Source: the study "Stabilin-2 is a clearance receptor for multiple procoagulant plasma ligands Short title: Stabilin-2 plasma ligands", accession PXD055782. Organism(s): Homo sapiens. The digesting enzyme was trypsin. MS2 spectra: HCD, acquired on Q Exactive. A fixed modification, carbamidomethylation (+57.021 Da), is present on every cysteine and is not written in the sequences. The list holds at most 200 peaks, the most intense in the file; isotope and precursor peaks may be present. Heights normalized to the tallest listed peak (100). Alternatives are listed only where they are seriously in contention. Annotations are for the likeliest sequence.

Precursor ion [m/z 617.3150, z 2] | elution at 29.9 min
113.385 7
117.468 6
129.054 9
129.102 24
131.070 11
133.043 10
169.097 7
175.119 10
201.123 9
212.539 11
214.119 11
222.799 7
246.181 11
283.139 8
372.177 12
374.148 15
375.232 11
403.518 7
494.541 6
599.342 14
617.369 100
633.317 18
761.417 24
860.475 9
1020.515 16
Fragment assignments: 175.12 = y1 +R; 375.23 = y3 +IS; 633.32 = y5 +EE; 761.42 = y6 +K; 860.48 = y7 +V; 1020.52 = y8 +C; 214.12 = b2 +VN; 374.15 = b3 +C; 201.12 = IS internal; 372.18 = EEI internal; 133.04 = imm C(cam)
Candidate: VNCVKEEISR (99%)
Elemental formula: C50H88N16O18S; Monoisotopic mass: 1232.6183 Da; Precursor mass error: -2.3 ppm; Intensity explained: 39%; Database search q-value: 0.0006; Organism: Homo sapiens; Observed mass: 1232.615 Da; Order not fixed by the main ion series: V1-N2, I8-S9